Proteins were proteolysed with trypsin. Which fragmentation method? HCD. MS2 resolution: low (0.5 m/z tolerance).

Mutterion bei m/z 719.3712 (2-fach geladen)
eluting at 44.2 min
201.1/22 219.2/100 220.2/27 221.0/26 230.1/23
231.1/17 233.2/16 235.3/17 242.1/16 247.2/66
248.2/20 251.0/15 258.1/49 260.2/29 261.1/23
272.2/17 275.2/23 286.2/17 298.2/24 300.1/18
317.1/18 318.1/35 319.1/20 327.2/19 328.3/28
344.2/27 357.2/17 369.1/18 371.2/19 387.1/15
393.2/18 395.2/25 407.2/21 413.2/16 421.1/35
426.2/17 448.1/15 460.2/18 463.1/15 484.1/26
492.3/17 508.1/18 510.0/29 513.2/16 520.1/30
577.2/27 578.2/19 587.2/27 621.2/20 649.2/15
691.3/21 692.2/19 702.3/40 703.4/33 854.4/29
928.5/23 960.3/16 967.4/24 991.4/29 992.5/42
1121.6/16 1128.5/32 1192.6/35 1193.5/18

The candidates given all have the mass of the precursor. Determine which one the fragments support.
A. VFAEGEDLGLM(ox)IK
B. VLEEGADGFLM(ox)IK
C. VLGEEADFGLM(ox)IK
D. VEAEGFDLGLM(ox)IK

Answer: A (VFAEGEDLGLM(ox)IK). b and y ions matched in the spectrum: 7 for A, 5 for B, 4 for C and 5 for D.

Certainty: 99%
What each peak is: a2 219.2 | b2 247.2 | b3 318.1 | y4 520.1 | y9 991.4 | y2 260.2 | y5 577.2 | y3 407.2 | b3-H2O 300.1 | y2-H2O 242.1